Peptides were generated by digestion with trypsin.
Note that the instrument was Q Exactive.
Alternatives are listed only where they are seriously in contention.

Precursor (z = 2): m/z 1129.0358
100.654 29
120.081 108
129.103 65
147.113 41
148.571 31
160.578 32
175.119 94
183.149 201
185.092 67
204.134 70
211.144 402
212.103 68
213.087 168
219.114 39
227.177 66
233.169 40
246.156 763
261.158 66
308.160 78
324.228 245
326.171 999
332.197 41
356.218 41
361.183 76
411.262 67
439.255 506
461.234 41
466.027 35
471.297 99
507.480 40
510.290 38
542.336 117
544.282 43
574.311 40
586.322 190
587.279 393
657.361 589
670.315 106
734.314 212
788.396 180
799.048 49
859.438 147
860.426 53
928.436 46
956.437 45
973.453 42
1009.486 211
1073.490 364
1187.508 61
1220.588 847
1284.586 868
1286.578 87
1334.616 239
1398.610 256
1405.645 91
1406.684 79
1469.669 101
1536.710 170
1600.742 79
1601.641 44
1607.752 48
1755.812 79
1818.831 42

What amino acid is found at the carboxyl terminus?
R, arginine.

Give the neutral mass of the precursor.
Result 2256.057 Da; calc: (m/z − 1.00728) × 2.

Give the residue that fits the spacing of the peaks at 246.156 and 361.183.
That is a gap of 115.027, so it matches aspartate (D) (residue mass 115.027).

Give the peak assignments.
m/z 175.119: y1 +R
m/z 246.156: y2 +A
m/z 361.183: y3 +D
m/z 587.279: y5 +PE
m/z 734.314: y6 +M[Oxidation]
m/z 1073.490: y9 +PEI
m/z 1284.586: y11 +PN
m/z 1469.669: y13 +AN
m/z 1818.831: y16 +FAM
m/z 213.087: b2 +DP
m/z 326.171: b3 +I
m/z 439.255: b4 +I
m/z 586.322: b5 +F
m/z 657.361: b6 +A
m/z 788.396: b7 +M
m/z 859.438: b8 +A
m/z 670.315: y6-CH4SO
m/z 1220.588: y11-CH4SO
m/z 1536.710: y14-CH4SO
m/z 1607.752: y15-CH4SO
m/z 308.160: b3-H2O
m/z 185.092: a2
m/z 411.262: a4
m/z 183.149: int(PI-CO)
m/z 211.144: int(PI)
m/z 212.103: int(NP)
m/z 219.114: int(FA)
m/z 227.177: int(II)
m/z 261.158: int(IF)
m/z 324.228: int(PII)
m/z 332.197: int(IFA)
m/z 471.297: int(PIIF)
m/z 542.336: int(PIIFA)
m/z 120.081: imm. F

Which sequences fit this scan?
DPIIFAMANPNPEIM[Oxidation]PEDAR
Estimated probability: 99%

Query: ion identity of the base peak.
You are looking at b3 at m/z 326.171, which corresponds to the first 3 residues (DPI), charge 1+.

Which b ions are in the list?
b2, b3, b4, b5, b6, b7 and b8.